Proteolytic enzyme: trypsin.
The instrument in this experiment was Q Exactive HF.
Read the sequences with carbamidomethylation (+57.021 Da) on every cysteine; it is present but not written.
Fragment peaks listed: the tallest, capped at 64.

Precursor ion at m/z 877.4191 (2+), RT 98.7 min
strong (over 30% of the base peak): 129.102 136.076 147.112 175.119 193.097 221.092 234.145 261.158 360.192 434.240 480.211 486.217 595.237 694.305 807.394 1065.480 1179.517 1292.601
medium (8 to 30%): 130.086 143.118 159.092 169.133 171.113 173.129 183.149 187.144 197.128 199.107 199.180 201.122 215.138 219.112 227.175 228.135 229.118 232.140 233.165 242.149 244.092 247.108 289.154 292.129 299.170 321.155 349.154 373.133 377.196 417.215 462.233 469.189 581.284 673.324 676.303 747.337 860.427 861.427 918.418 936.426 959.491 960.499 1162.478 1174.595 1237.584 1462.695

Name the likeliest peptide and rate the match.
1. GYAGLLNEEIVDMDSK: 99%

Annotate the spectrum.
m/z 147.112: y1 +K
m/z 234.145: y2 +S
m/z 480.211: y4 +MD
m/z 595.237: y5 +D
m/z 694.305: y6 +V
m/z 807.394: y7 +I
m/z 936.426: y8 +E
m/z 1065.480: y9 +E
m/z 1179.517: y10 +N
m/z 1292.601: y11 +L
m/z 1462.695: y13 +GL
m/z 221.092: b2 +GY
m/z 292.129: b3 +A
m/z 349.154: b4 +G
m/z 462.233: b5 +L
m/z 129.102: y1-18
m/z 130.086: y1-17
m/z 676.303: y6-18
m/z 918.418: y8-18
m/z 1162.478: y10-17
m/z 193.097: a2
m/z 321.155: a4
m/z 434.240: a5
m/z 143.118: internal GL-28
m/z 171.113: internal GL
m/z 199.180: internal LL-28
m/z 227.175: internal LL
m/z 228.135: internal LN
m/z 242.149: internal AGL
m/z 244.092: internal NE
m/z 373.133: internal NEE
m/z 486.217: internal LNEE
m/z 136.076: imm Y

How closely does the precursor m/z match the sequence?
Calculation gives m/z 877.4193, hence an error of -0.2 ppm.

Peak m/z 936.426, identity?
At m/z 936.426: y8, corresponding to the last 8 residues (EIVDMDSK), charge 1+.

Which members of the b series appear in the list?
b2, b3, b4 and b5.

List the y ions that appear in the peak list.
y1, y2, y4, y5, y6, y7, y8, y9, y10, y11 and y13.